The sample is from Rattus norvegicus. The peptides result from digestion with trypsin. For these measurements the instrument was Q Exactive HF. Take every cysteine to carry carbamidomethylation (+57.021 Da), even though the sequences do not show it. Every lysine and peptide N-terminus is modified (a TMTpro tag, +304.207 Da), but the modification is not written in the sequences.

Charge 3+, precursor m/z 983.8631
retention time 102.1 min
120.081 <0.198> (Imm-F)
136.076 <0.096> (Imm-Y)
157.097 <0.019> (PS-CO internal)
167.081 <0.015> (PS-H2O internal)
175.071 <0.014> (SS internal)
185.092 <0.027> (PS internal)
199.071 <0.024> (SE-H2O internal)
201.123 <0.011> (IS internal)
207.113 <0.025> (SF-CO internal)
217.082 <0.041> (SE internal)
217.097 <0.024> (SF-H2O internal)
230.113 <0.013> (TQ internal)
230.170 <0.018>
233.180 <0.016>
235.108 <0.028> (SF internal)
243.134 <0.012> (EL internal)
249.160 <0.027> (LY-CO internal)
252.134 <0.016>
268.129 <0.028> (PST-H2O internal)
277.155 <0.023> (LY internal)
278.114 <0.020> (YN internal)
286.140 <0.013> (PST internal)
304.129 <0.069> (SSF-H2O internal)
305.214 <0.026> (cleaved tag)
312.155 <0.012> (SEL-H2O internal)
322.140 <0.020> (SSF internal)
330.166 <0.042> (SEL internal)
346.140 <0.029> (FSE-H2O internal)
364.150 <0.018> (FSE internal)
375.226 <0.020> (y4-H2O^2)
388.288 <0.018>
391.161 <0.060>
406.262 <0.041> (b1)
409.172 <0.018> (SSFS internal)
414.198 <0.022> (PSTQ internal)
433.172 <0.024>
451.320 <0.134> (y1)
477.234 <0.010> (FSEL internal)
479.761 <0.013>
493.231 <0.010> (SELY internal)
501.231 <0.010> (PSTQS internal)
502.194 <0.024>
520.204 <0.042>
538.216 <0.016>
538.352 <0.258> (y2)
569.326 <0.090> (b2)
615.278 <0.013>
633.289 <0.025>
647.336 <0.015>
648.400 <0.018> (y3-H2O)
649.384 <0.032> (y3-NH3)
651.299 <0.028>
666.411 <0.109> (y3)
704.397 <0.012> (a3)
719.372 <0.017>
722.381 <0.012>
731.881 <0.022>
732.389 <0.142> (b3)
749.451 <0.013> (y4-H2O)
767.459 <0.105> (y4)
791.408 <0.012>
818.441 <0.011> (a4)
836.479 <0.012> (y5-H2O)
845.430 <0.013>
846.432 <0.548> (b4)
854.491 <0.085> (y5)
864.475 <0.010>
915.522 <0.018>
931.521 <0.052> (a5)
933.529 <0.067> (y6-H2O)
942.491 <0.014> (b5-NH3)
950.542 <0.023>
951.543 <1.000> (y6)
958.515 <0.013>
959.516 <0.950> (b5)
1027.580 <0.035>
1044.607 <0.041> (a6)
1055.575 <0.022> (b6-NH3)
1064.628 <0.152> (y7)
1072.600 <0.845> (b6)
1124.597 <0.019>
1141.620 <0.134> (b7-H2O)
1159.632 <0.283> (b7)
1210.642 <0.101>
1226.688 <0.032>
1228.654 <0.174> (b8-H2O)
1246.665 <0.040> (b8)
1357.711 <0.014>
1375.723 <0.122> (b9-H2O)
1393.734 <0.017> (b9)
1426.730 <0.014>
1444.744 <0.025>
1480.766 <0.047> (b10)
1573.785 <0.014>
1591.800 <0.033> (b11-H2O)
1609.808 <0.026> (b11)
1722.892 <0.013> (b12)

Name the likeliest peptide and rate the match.
  TYYNLISSFSELYLPSTQSK | firm, 99%

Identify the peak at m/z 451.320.
The peak at m/z 451.320 comes from y1, that is, the last residue (K), charge 1+.